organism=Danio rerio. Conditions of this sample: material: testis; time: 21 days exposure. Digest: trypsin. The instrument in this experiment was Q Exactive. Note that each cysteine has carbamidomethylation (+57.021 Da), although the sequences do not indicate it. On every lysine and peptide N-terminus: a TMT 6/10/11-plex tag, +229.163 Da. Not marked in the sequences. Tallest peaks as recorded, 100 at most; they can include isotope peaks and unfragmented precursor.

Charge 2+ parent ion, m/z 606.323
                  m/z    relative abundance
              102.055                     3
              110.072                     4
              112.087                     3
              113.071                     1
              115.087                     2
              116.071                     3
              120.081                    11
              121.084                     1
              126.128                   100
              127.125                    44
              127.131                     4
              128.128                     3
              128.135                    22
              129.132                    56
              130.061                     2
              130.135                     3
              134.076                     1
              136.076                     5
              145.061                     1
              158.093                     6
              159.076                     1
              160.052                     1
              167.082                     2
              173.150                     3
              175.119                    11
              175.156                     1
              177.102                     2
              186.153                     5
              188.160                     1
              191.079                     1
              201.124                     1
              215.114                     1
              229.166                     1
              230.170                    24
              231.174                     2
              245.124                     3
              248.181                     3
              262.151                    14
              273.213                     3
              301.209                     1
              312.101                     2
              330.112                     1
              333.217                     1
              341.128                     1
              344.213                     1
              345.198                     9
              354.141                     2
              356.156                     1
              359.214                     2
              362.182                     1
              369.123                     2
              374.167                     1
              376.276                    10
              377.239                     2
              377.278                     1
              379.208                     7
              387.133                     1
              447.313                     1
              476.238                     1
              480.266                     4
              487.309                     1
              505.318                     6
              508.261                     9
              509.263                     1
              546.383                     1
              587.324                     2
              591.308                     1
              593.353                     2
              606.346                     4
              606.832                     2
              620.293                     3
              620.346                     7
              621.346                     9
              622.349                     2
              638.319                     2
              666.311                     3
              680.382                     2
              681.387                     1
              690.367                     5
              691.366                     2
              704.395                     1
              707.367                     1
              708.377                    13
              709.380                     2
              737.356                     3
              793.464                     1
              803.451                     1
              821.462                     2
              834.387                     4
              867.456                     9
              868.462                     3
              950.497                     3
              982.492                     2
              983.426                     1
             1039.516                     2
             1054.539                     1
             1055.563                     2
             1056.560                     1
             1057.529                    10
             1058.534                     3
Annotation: [(175.119, "y(1)"), (262.151, "y(2)"), (591.308, "y(5)"), (704.395, "y(6)"), (867.456, "y(7)"), (345.198, "b(1)"), (508.261, "b(2)"), (621.346, "b(3)"), (708.377, "b(4)"), (821.462, "b(5)"), (950.497, "b(6)"), (158.093, "y(1)-NH3"), (245.124, "y(2)-NH3"), (374.167, "y(3)-NH3"), (690.367, "b(4)-H2O"), (803.451, "b(5)-H2O"), (480.266, "a(2)"), (593.353, "a(3)"), (680.382, "a(4)"), (793.464, "a(5)"), (102.055, "Imm-E"), (112.087, "Imm-R-NH3"), (136.076, "Imm-Y"), (230.170, "intact tag"), (126.128, "reporter ion"), (127.125, "reporter ion"), (127.131, "reporter ion"), (128.128, "reporter ion"), (128.135, "reporter ion"), (129.132, "reporter ion"), (130.135, "reporter ion"), (231.174, "intact tag iso1"), (509.263, "b(2) iso1"), (622.349, "b(3) iso1"), (681.387, "a(4) iso1"), (691.366, "b(4)-H2O iso1"), (709.380, "b(4) iso1"), (868.462, "y(7) iso1")]
Candidates, best first:
- DYISIESR (prob. 0.99)
Modified residues: only the fixed ones | Formula: C50[13C]4H87N12[15N]O18 | Calculated monoisotopic mass: 1210.6397 Da | Share of listed intensity explained: 73% | Bond coverage: 7 of 7 | Neutral mass: 1210.631 Da